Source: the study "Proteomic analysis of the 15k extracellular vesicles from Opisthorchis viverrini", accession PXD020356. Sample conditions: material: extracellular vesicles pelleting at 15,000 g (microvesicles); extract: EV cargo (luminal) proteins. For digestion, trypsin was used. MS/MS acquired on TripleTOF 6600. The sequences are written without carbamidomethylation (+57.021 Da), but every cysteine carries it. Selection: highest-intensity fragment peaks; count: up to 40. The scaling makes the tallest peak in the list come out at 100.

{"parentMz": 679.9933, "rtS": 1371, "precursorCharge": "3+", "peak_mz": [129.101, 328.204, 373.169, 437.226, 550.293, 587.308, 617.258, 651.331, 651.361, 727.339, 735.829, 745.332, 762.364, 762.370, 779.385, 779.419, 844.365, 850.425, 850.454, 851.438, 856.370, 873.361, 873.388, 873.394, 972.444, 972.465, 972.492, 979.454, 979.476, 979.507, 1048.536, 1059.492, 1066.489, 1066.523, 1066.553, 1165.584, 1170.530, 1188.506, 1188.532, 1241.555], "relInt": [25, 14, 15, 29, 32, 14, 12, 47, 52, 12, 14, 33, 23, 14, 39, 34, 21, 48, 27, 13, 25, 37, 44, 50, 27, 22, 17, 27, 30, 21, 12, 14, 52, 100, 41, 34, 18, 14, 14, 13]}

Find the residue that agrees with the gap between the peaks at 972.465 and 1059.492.
Here the gap is 87.027, a match for serine (S) with its residue mass of 87.032.

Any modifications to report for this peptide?
No modification to report.

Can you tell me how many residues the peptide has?
Peptide length = 17 residues.

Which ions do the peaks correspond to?
550.293 (y4), 779.419 (y6 +QT), 850.454 (y7 +A), 979.476 (y8 +E), 1066.523 (y9 +S), 1165.584 (y10 +V), 328.204 (b3 +KQA), 745.332 (b6 +CEQ), 373.169 (b6(2+)), 873.388 (b7 +Q), 972.465 (b8 +V), 1059.492 (b9 +S), 1188.532 (b10 +E), 762.370 (y6-NH3), 856.370 (b7-NH3), 1170.530 (b10-H2O), 1241.555 (b11-H2O), 735.829 (b13-H2O(2+))

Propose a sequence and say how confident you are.
KQACEQQVSEAQTLFDR, probability 0.99

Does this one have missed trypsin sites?
1 (after K1).